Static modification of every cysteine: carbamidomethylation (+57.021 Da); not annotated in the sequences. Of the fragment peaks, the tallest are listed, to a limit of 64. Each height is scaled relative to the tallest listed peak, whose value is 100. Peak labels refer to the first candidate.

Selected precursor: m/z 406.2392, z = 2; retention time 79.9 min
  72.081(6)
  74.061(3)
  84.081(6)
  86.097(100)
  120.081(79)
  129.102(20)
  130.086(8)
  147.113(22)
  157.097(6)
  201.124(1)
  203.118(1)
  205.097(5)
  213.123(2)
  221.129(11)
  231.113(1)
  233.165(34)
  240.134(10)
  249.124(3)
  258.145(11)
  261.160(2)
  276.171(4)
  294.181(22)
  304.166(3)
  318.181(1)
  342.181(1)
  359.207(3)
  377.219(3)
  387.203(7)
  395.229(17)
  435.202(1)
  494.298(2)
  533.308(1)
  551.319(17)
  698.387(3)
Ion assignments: {"72.081": "imm(V)", "74.061": "imm(T)", "84.081": "imm(K-NH3)", "86.097": "imm(L/I)", "120.081": "imm(F)", "129.102": "y1-H2O", "130.086": "y1-NH3", "147.113": "y1", "157.097": "int(GV)", "201.124": "int(VT)", "205.097": "int(FG)", "221.129": "int(TF-CO)", "231.113": "int(TF-H2O)", "233.165": "a2", "240.134": "int(GVT-H2O)", "249.124": "int(TF)", "258.145": "int(GVT)", "261.160": "b2", "276.171": "y2-H2O", "294.181": "y2", "304.166": "int(FGV)", "318.181": "b3", "377.219": "y3-H2O", "395.229": "y3", "494.298": "y4", "533.308": "y5-H2O", "551.319": "y5", "698.387": "y6"}
Ranking: {"LFGVTFK": "firm, 99%"}
Calculated mass: 810.4640 Da; Cleavages seen: 6 of 6; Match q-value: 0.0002

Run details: The sample derives from Staphylococcus aureus. The sample: strain: SA191REV (sequence type 239); material: cells; medium: LB. Enzyme used for proteolysis: trypsin. The data come from Q Exactive HF.